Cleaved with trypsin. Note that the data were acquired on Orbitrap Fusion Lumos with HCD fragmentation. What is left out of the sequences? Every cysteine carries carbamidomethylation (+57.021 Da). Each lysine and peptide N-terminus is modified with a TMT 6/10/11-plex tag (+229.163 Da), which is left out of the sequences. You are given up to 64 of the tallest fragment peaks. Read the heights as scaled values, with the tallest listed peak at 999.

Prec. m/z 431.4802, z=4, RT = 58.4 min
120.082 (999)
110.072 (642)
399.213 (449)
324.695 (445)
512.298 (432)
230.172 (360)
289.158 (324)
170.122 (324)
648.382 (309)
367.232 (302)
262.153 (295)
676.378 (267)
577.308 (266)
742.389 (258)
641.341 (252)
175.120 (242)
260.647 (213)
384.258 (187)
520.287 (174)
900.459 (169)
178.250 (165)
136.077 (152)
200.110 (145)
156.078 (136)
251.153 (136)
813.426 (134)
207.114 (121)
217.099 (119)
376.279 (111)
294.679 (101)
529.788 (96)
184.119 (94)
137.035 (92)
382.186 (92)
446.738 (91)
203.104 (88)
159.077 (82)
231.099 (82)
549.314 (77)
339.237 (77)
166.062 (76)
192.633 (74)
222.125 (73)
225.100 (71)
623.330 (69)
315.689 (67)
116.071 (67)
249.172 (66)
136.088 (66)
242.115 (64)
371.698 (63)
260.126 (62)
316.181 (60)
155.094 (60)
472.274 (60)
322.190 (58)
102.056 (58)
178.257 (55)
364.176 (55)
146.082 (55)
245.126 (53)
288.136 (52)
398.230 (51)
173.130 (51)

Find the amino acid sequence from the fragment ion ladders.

The precursor at m/z 431.4802, charge 4+, has a neutral mass of 1721.892 Da.

For the y series, read from the C-terminus and start from water plus a proton (19.018):
y1 175.120: +156.102 = R
y2 262.153: +87.033 = S
y3 399.213: +137.060 = H
y4 512.298: +113.085 = L/I
y5 641.341: +129.043 = E
y6 742.389: +101.048 = T
y7 813.426: +71.037 = A
y8 900.459: +87.033 = S
Gap between the last y ion and the whole peptide (MH+): 822.44 = a gap (residues unknown)

The b ladder begins at 1.007 (a proton) and is read from the N-terminus:
b1 367.232: +366.225 = H with the terminal +229.16
b2 520.287: +153.055 = H(+15.99)
b3 577.308: +57.021 = G
b4 676.378: +99.070 = V

From b 676.378, y 900.459 and the neutral mass: 147.07 = F

Match = HH(+15.99)GVFSATELHSR, mass (calc.) = 1721.880 Da. These steps cannot tell L from I.

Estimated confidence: 0.90
Peaks accounted for: 102.056 [Imm-E] | 110.072 [Imm-H] | 120.082 [Imm-F] | 159.077 [internal-SA] | 175.120 [y1] | 184.119 [b1²⁺] | 200.110 [y3²⁺] | 203.104 [internal-TE-CO] | 225.100 [internal-HS] | 230.172 [whole tag] | 231.099 [internal-TE] | 242.115 [internal-SAT-H2O] | 245.126 [y2-NH3] | 251.153 [internal-LH] | 260.126 [internal-SAT] | 260.647 [b2²⁺] | 262.153 [y2] | 289.158 [b3²⁺] | 339.237 [a1] | 367.232 [b1] | 371.698 [y6²⁺] | 382.186 [y3-NH3] | 399.213 [y3] | 446.738 [b6-H2O²⁺] | 512.298 [y4] | 520.287 [b2] | 549.314 [a3] | 577.308 [b3] | 623.330 [y5-H2O] | 641.341 [y5] | 648.382 [a4] | 676.378 [b4] | 742.389 [y6] | 813.426 [y7] | 900.459 [y8]